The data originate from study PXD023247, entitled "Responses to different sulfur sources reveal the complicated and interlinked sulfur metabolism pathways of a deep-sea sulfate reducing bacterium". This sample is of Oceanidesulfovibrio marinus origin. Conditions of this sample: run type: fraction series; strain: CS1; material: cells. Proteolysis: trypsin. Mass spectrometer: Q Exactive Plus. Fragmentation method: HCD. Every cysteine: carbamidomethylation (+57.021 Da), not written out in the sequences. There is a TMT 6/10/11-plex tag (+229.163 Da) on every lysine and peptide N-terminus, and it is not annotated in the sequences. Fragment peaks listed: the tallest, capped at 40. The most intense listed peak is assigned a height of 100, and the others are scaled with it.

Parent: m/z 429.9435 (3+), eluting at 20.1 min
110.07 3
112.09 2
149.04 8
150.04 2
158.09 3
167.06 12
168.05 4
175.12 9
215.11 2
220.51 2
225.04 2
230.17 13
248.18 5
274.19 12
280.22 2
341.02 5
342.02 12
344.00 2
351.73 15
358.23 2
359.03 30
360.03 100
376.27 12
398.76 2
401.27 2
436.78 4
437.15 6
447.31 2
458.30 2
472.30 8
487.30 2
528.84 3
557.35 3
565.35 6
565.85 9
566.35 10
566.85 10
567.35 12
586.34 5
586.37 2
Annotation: b(2) 2+ (351.73); intact tag (230.17); y(1) (175.12); b(5) 2+ (472.30); b(4) 2+ (436.78); y(1)-NH3 (158.09); b(6) 2+ (528.84); b(7) 2+ (557.35); y(5) (487.30); y(6) (586.37); y(2)-NH3 (215.11); b(3) 2+ (401.27); immonium R-NH3 (112.09)
Candidate peptides:
  KDVAALGR: 0.99
Chemical formula: C51[13C]8H104N14[15N]2O15
Monoisotopic mass: 1286.8076 Da
Precursor error: +0.8 ppm
Share of listed intensity explained: 20%
Cleavages seen: 6 of 7
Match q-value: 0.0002